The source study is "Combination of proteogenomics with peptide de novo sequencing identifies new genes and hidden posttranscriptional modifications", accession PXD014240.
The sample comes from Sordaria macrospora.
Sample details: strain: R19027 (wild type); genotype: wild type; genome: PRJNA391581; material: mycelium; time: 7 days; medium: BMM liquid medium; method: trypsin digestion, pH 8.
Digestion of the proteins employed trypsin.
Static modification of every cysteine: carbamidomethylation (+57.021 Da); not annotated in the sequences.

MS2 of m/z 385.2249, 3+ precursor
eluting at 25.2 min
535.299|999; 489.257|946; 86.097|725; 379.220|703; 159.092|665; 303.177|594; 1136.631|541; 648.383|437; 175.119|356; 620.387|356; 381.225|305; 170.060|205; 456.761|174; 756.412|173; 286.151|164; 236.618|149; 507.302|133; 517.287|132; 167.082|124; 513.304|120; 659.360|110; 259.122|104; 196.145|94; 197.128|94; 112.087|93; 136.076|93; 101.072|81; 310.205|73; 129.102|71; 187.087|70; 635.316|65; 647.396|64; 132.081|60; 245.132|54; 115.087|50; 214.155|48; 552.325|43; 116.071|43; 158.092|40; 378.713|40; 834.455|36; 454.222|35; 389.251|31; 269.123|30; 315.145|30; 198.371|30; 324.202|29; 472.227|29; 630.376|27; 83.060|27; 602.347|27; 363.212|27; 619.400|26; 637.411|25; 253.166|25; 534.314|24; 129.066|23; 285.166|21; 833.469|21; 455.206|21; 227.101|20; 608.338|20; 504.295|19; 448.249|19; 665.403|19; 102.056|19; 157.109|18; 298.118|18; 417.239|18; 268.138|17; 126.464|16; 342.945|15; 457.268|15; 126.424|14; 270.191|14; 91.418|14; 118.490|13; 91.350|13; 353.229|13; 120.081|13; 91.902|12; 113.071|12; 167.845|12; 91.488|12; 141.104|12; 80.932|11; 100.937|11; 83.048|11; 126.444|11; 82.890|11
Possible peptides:
#1 QIRPGLWQR: 99%
Chemical formula: C52H84N18O12; Precursor mass error: +1.1 ppm; Explained intensity: 71%; Cleavages seen: 8 of 8; Protein match: Uncharacterized protein (SMACR_08951, A0A8S8ZRW8); Residues: 17-25; Species: Sordaria macrospora; Observed mass: 1152.653 Da; Residues whose order the peaks leave open: none
Fragment annotation: 86.10 is imm(L/I) | 101.07 is a1 | 112.09 is imm(R-NH3) | 157.11 is y1-H2O | 158.09 is y1-NH3 | 159.09 is imm(W) | 175.12 is y1 | 214.16 is a2 | 236.62 is y3-NH3++ | 245.13 is y3++ | 270.19 is IR internal | 285.17 is y2-H2O | 286.15 is y2-NH3 | 303.18 is y2 | 315.15 is WQ internal | 324.20 is b6-H2O++ | 378.71 is y6++ | 379.22 is p-H2O+++ | 381.23 is b3-NH3 | 417.24 is b7-H2O++ | 448.25 is y7-NH3++ | 456.76 is y7++ | 472.23 is y3-NH3 | 489.26 is y3 | 513.30 is y8++ | 534.31 is b5-H2O | 535.30 is b5-NH3 | 552.33 is b5 | 637.41 is a6 | 647.40 is b6-H2O | 648.38 is b6-NH3 | 659.36 is y5 | 665.40 is b6 | 756.41 is y6 | 834.46 is b7-NH3